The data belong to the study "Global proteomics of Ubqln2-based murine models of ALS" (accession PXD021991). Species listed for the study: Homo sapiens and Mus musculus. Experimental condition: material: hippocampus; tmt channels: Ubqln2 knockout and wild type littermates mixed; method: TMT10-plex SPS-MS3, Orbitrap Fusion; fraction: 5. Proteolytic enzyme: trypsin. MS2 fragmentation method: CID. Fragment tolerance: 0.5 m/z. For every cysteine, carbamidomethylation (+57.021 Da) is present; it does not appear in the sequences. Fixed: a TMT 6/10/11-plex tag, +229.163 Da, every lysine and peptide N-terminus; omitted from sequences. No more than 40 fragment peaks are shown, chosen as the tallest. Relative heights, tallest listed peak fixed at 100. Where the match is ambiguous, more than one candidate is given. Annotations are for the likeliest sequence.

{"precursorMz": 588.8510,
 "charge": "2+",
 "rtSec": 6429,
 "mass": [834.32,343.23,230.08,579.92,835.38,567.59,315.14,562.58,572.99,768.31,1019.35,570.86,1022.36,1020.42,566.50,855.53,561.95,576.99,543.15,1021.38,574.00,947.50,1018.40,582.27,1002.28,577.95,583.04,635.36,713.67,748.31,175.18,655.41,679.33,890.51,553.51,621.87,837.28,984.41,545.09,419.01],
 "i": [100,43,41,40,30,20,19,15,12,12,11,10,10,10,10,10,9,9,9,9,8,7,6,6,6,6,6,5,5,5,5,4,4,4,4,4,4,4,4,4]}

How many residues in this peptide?
8 residues long.

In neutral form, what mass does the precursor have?
1175.687 Da, obtained as 2 × (m/z − 1.00728).

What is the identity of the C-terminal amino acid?
That is arginine (R).

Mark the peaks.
[(175.18, "y1 +R"), (834.32, "y7"), (343.23, "b1 +L"), (655.41, "b4 +PNT"), (768.31, "b5 +L"), (855.53, "b6 +S"), (1002.28, "b7 +F"), (837.28, "b6-H2O"), (984.41, "b7-H2O"), (315.14, "a1"), (579.92, "prec-H2O^2+"), (835.38, "y7 iso1")]

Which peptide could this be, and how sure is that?
LPNTLSFR (prob. 0.95)

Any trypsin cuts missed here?
None.

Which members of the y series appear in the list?
y1 and y7.

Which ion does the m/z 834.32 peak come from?
Identity of m/z 834.32: y7 - the last 7 residues (PNTLSFR), charge 1+.